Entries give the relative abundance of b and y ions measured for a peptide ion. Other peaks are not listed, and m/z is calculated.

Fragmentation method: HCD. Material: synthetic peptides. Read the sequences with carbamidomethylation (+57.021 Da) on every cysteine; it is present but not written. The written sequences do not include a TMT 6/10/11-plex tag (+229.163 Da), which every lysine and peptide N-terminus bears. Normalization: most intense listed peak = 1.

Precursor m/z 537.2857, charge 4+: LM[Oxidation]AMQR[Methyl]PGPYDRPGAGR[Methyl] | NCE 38
189.13: 0.140 "y1"
236.14: 0.210 "y5^2"
246.16: 0.030 "y2"
314.19: 0.580 "y6^2"
317.19: 0.040 "y3"
334.84: 0.030 "y9^3"
343.25: 0.100 "b1"
371.70: 0.020 "y7^2"
374.21: 0.150 "y4"
386.20: 0.120 "y11^3"
442.91: 0.020 "y12^3"
471.27: 0.700 "y5"
485.59: 0.030 "y13^3"
490.29: 0.060 "b2"
495.77: 0.070 "b6^2"
501.76: 0.120 "y9^2"
529.27: 0.070 "y14^3"
530.27: 0.190 "y10^2"
552.95: 0.150 "y15^3"
559.29: 0.060 "b12^3"
561.33: 0.130 "b3"
572.81: 0.090 "b8^2"
578.80: 1.000 "y11^2"
653.34: 0.030 "b16^3"
692.37: 0.080 "b4"
702.87: 0.030 "b10^2"
727.88: 0.050 "y13^2"
760.38: 0.080 "b11^2"
820.43: 0.040 "b5"

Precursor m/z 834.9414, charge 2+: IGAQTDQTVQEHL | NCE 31
269.16: 1.000 "y2"
343.25: 0.200 "b1"
398.20: 0.280 "y3"
400.28: 0.060 "b2"
471.31: 0.150 "b3"
526.26: 0.160 "y4"
599.37: 0.170 "b4"
625.33: 0.080 "y5"
700.42: 0.130 "b5"
726.38: 0.070 "y6"
769.39: 0.490 "b12^2"
815.45: 0.560 "b6"
943.50: 0.280 "b7"
1044.55: 0.440 "b8"
1143.62: 0.470 "b9"
1271.68: 0.360 "b10"
1326.63: 0.120 "y12"
1400.72: 0.610 "b11"

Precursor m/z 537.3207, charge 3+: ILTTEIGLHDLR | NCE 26
175.12: 0.040 "y1"
270.65: 0.260 "y4^2"
288.20: 0.720 "y2"
327.19: 0.100 "y5^2"
343.25: 0.030 "b1"
355.70: 0.340 "y6^2"
403.23: 0.150 "y3"
412.24: 0.450 "y7^2"
456.34: 0.060 "b2"
476.76: 0.050 "y8^2"
527.29: 0.030 "y9^2"
540.29: 0.430 "y4"
557.39: 0.120 "b3"
604.37: 0.100 "b9^2"
634.35: 0.020 "y11^2"
653.37: 0.160 "y5"
658.43: 0.170 "b4"
661.88: 1.000 "b10^2"
710.39: 0.760 "y6"
718.42: 0.030 "b11^2"
787.48: 0.860 "b5"
823.48: 0.180 "y7"
900.56: 0.120 "b6"
952.52: 0.040 "y8"
957.58: 0.260 "b7"
1053.57: 0.010 "y9"
1070.67: 0.100 "b8"

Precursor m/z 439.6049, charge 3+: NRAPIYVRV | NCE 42
118.09: 0.116 "y1"
250.66: 1.000 "b2^2"
274.19: 0.391 "y2"
286.18: 0.232 "b3^2"
334.71: 0.246 "b4^2"
344.21: 0.493 "b1"
373.26: 0.145 "y3"
391.25: 0.797 "b5^2"
472.78: 0.638 "b6^2"
500.31: 0.072 "b2"
522.31: 0.159 "b7^2"
536.32: 0.797 "y4"
649.40: 0.348 "y5"
746.46: 0.449 "y6"
781.49: 0.159 "b5"
817.49: 0.087 "y7"
944.55: 0.116 "b6"

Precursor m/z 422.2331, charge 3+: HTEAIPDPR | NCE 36
175.12: 0.200 "y1"
184.12: 0.030 "b1^2"
234.64: 0.040 "b2^2"
242.63: 0.030 "y4^2"
272.17: 1.000 "y2"
299.16: 0.160 "b3^2"
334.68: 0.090 "b4^2"
367.23: 0.150 "b1"
468.28: 0.050 "b2"
484.25: 0.030 "y4"
597.32: 0.250 "b3"
668.36: 0.250 "b4"
781.44: 0.020 "b5"

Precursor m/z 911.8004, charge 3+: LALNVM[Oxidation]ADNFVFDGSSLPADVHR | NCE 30
175.12: 0.101 "y1"
312.18: 0.101 "y2"
343.25: 0.043 "b1"
347.69: 0.087 "y6^2"
404.23: 0.014 "y7^2"
411.25: 0.290 "y3"
414.29: 0.072 "b2"
519.77: 0.029 "y10^2"
526.27: 0.043 "y4"
527.38: 0.130 "b3"
577.28: 0.014 "y11^2"
597.31: 0.043 "y5"
641.42: 0.362 "b4"
650.82: 0.029 "y12^2"
694.36: 1.000 "y6"
700.35: 0.014 "y13^2"
740.49: 0.507 "b5"
807.45: 0.159 "y7"
887.52: 0.377 "b6"
894.48: 0.246 "y8"
958.56: 0.159 "b7"
981.51: 0.159 "y9"
1038.53: 0.536 "y10"
1073.59: 0.174 "b8"
1153.56: 0.449 "y11"
1187.63: 0.232 "b9"
1300.63: 0.899 "y12"
1334.70: 0.174 "b10"
1399.70: 0.275 "y13"
1433.77: 0.145 "b11"
1546.76: 0.043 "y14"
1580.83: 0.014 "b12"
1660.81: 0.014 "y15"
1695.86: 0.029 "b13"
1775.83: 0.014 "y16"

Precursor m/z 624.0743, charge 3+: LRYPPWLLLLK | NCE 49
250.18: 0.370 "b2^2"
331.71: 0.070 "b3^2"
343.25: 0.130 "b1"
376.28: 1.000 "y1"
380.24: 0.440 "b4^2"
428.77: 0.800 "b5^2"
489.36: 0.850 "y2"
499.36: 0.220 "b2"
521.81: 0.520 "b6^2"
578.35: 0.340 "b7^2"
602.44: 0.470 "y3"
604.90: 0.010 "y8^2"
634.89: 0.110 "b8^2"
662.42: 0.060 "b3"
691.43: 0.010 "b9^2"
715.53: 0.230 "y4"
828.61: 0.060 "y5"
856.52: 0.040 "b5"
1042.60: 0.130 "b6"
1155.69: 0.060 "b7"